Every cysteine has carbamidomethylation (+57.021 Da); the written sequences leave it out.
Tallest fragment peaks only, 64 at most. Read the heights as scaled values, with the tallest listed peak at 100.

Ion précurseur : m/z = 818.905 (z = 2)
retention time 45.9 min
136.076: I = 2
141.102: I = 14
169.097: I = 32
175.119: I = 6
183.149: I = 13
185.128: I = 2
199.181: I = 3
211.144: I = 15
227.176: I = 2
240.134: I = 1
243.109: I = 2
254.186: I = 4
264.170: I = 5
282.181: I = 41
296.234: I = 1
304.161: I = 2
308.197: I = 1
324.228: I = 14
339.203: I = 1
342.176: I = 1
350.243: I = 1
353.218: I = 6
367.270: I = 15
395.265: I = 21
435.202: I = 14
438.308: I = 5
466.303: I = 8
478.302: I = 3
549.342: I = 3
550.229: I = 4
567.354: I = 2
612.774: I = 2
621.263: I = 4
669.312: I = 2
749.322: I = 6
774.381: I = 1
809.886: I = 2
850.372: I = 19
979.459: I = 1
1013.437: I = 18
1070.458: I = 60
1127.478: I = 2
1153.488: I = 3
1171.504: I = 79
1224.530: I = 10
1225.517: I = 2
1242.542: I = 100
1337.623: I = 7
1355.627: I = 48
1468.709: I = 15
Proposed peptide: APIIATGYTQADMER
Estimated probability: 0.99
Modifications: none; Calculated mass: 1635.7927 Da; Intensity explained: 96%; Bonds covered: 13 of 14; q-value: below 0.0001; From protein: MSS51 protein (SMACR_08833, A0A8S8ZBF9); Taxon: Sordaria macrospora; Precursor neutral mass: 1635.795 Da; Residues whose order the peaks leave open: A1-P2
Fragment ions:
y1: 175.119
y2: 304.161
y3: 435.202
y4: 550.229
y5: 621.263
y6: 749.322
y7: 850.372
y8: 1013.437
y9: 1070.458
y10: 1171.504
y11: 1242.542
y12: 1355.627
y13: 1468.709
b2: 169.097
b3: 282.181
b4: 395.265
b5: 466.303
b6: 567.354
y10-18: 1153.488
y11-18: 1224.530
y11-17: 1225.517
y11-18^2: 612.774
y12-18: 1337.623
y12-18^2: 669.312
y14-18^2: 774.381
b3-18: 264.170
b6-18: 549.342
a2: 141.102
a3: 254.186
a4: 367.270
a5: 438.308
int PI-28: 183.149
int IA: 185.128
int II-28: 199.181
int PI: 211.144
int II: 227.176
int PII: 324.228
imm. Y: 136.076

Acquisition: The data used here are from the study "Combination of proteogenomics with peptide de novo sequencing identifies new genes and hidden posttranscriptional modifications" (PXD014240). The sample was sourced from Sordaria macrospora. The proteins were cleaved with trypsin.